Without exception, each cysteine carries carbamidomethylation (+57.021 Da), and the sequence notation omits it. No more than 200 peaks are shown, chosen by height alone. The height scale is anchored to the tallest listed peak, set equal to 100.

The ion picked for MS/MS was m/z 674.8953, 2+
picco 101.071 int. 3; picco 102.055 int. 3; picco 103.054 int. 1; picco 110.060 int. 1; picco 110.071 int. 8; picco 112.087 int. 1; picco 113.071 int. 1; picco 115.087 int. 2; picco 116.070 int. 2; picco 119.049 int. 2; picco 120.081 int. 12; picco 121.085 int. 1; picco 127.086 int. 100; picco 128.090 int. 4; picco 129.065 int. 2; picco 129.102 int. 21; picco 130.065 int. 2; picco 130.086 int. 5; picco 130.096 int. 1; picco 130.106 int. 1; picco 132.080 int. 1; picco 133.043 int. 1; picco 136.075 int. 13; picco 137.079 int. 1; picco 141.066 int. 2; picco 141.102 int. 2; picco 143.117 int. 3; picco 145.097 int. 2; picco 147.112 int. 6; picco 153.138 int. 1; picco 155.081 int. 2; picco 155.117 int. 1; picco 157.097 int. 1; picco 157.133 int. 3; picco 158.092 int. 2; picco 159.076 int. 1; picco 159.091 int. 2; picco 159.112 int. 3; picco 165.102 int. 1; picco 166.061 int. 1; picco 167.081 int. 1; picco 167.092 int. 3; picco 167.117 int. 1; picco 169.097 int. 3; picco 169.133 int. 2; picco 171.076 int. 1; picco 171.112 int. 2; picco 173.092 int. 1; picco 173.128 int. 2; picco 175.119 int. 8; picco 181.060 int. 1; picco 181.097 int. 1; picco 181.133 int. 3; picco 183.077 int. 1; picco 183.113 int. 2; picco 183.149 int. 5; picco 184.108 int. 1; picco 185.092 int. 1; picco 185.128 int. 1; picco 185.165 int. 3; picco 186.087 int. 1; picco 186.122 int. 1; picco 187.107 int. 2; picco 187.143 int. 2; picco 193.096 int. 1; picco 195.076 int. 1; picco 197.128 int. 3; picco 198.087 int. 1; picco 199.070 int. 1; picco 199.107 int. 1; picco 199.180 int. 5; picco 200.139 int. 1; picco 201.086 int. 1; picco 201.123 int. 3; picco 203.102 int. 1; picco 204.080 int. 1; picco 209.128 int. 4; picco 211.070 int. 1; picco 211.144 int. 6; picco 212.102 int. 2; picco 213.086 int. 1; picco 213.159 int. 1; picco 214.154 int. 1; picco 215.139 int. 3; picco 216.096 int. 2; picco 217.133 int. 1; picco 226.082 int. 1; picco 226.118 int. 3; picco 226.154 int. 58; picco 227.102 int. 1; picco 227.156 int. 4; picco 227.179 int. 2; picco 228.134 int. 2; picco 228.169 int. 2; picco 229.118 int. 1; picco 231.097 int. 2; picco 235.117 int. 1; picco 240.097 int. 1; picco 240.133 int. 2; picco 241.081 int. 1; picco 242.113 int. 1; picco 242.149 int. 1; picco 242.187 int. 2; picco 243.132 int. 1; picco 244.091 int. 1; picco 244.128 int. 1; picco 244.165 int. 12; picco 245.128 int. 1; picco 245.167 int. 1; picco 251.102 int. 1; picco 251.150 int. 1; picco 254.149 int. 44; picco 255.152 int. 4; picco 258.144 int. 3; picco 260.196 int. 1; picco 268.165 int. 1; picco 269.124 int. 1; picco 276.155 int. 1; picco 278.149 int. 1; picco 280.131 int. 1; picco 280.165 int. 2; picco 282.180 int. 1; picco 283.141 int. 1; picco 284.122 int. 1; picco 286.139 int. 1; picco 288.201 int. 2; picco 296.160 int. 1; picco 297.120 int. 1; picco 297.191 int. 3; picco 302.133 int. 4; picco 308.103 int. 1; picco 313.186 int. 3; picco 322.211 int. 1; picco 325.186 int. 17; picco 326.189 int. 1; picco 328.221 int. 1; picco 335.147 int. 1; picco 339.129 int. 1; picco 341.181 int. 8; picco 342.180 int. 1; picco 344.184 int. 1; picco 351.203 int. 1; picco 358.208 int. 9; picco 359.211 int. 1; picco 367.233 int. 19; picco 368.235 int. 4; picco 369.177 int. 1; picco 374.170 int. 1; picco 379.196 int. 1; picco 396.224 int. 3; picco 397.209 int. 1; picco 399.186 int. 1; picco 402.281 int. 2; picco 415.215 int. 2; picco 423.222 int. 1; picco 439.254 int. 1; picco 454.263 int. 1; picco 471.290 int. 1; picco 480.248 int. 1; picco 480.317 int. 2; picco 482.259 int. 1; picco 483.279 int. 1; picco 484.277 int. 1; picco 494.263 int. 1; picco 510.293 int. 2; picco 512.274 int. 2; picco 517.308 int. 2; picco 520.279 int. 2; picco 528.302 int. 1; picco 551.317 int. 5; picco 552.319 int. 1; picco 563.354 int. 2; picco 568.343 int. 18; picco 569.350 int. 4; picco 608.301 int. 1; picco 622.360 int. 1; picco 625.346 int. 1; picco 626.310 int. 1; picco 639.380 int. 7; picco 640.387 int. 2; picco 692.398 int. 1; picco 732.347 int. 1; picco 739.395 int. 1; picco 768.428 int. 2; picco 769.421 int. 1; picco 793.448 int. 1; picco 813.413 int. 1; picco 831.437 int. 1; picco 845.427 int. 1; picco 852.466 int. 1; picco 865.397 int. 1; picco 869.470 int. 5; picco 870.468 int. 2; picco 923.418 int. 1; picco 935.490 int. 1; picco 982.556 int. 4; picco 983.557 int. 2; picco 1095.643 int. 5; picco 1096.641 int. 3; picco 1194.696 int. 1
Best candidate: (carb)-PILLTEAPLNPK
Confidence: confident
Modifications: carbamylation on the N-terminus
Theoretical neutral mass: 1347.7762 Da
Error: -0.1 ppm
Matched intensity: 46%
Observed mass: 1347.776 Da
Peak annotations: 226.154 is a2 | 254.149 is b2 | 129.102 is y1-H2O | 367.233 is b3 | 568.343 is y5 | 325.186 is internal PLN | 244.165 is y2 | 358.208 is y3 | 341.181 is y3-NH3 | 639.380 is y6 | 147.112 is y1 | 869.470 is y8 | 130.086 is y1-NH3 | 551.317 is y5-NH3 | 1095.643 is y10 | 255.152 is b2 M+1 | 227.156 is a2 M+1 | 302.133 is internal TEA | 368.235 is b3 M+1 | 982.556 is y9 | 569.350 is y5 M+1 | 396.224 is internal APLN | 1096.641 is y10 M+1 | 102.055 is imm(E) | 870.468 is y8 M+1 | 480.317 is b4 | 640.387 is y6 M+1 | 983.557 is y9 M+1 | 415.215 is internal LTEA | 563.354 is b5-H2O | 141.066 is b1 | 768.428 is y7 | 282.180 is internal APL | 326.189 is internal PLN M+1 | 471.290 is y4 | 399.186 is internal TEAP | 113.071 is a1 | 359.211 is y3 M+1 | 454.263 is y4-NH3 | 344.184 is internal LTE | 245.167 is y2 M+1 | 552.319 is y5-NH3 M+1 | 328.221 is internal LLT | 342.180 is y3-NH3 M+1 | 622.360 is y6-NH3 | 284.122 is internal TEA-H2O | 692.398 is b6-H2O

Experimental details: The biological source of the sample is Homo sapiens. Proteome profiling of primary human endothelial cells (HUVEC) and fibroblasts stimulated with interleukin 1-beta, fractionated into secreted, cytoplasmic and nuclear proteins, to define cell type-specific inflammatory signatures. This dataset holds the cytoplasmic fraction of untreated control endothelial cells only. Sample conditions: strain: HUVEC (primary human umbilical vein endothelial cells); material: endothelial cells; extract: cytoplasmic protein fraction; treatment: untreated control; method: Q Exactive, data-dependent acquisition, label-free. Method used for fragmentation: HCD.